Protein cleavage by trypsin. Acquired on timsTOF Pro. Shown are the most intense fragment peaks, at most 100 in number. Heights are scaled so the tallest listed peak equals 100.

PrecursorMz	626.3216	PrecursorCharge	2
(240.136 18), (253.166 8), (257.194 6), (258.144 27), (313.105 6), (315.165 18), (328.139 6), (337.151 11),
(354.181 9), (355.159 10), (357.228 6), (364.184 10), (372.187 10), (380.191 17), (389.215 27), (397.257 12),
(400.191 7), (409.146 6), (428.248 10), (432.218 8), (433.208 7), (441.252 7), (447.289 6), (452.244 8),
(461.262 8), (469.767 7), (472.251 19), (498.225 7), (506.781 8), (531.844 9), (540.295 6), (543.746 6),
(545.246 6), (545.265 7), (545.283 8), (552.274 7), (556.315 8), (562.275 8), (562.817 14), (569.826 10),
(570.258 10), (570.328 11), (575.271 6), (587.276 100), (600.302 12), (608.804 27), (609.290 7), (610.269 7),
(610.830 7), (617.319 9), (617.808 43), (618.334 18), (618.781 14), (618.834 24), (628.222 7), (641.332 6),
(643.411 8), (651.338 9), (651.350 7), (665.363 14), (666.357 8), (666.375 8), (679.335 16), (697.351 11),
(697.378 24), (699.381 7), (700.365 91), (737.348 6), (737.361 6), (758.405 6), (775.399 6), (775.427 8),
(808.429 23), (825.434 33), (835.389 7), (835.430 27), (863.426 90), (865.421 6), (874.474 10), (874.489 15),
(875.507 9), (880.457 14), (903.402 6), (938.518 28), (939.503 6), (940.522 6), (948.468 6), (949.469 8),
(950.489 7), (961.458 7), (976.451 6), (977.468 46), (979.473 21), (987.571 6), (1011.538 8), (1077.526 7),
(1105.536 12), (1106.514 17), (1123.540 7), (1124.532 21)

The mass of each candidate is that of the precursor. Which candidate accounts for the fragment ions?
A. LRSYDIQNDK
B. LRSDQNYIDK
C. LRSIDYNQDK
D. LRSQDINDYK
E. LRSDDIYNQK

LRSDDIYNQK, candidate E. b and y ions matched to peaks: 3 for A, 4 for B, 2 for C, 3 for D and 11 for E.

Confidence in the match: secure, 99%
Annotation:
* 253.166 = b2-NH3
* 258.144 = y2-NH3
* 357.228 = b3
* 372.187 = y3-NH3
* 389.215 = y3
* 432.218 = b7++
* 472.251 = b4
* 552.274 = y4
* 570.258 = b5-NH3
* 587.276 = b5
* 617.319 = prec-H2O++
* 617.808 = prec-NH3++
* 665.363 = y5
* 700.365 = b6
* 835.430 = a7
* 863.426 = b7
* 949.469 = a8
* 977.468 = b8
* 1105.536 = b9